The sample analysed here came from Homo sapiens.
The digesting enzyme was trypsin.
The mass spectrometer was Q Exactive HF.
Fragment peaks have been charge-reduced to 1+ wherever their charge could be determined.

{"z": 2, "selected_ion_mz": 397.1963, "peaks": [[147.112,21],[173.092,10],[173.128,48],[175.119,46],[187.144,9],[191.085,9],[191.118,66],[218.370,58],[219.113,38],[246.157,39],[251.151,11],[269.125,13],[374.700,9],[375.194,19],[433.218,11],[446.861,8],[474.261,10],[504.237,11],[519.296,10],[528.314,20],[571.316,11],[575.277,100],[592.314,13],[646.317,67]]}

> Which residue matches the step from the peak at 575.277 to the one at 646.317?
gap=71.040; residue=alanine (A); residue mass=71.037

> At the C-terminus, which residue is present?
R = arginine.

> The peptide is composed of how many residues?
7 residues in total.

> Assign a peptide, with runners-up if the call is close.
FAAEEAR
Assignment confidence: very high, 99%

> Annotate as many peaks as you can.
y1 175.119; y2 246.157; y3 375.194; y4 504.237; y5 575.277; y6 646.317; b2 219.113; a2 191.118